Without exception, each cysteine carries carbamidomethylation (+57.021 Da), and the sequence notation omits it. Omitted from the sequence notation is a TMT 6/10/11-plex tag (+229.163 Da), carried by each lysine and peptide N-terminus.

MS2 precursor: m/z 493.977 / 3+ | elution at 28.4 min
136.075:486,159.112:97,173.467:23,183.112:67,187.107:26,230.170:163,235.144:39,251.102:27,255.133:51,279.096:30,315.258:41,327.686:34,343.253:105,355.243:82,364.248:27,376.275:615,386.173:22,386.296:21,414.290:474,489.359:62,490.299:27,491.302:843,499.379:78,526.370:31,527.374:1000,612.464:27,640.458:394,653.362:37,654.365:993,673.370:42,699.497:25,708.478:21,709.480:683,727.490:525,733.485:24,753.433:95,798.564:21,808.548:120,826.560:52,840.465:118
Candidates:
#1 IAIISVYDK (prob. 0.99)
Molecular formula: C64[13C]8H120N12[15N]2O18 | Monoisotopic mass: 1478.9114 Da | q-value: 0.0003 | Protein: Putative bifunctional purine biosynthesis protein (CTHT_0057880, G0SCN7) | Position in protein: 6-14 | Species: Chaetomium thermophilum | Observed mass: 1478.909 Da
Labelled peaks:
376.275 y1
491.302 y2
654.365 y3
327.686 y3^2
753.433 y4
840.465 y5
343.253 b1
414.290 b2
527.374 b3
640.458 b4
727.490 b5
826.560 b6
709.480 b5-18
808.548 b6-18
315.258 a1
386.296 a2
499.379 a3
612.464 a4
699.497 a5
798.564 a6
159.112 int SV-28
187.107 int SV
251.102 int YD-28
279.096 int YD
136.075 immonium Y
230.170 cleaved tag

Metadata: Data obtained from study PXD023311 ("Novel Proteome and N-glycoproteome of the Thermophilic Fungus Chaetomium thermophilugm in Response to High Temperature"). The sample comes from Thermochaetoides thermophila. Sample conditions: strain: CGMCC 3.17990; material: mycelium; medium: CCM medium; time: 3 days growth; temperature: 30, 50 and 55 °C mixed in one TMT set; fraction: 18. The protease used was trypsin. The instrument in this experiment was Q Exactive Plus; ions were fragmented by HCD.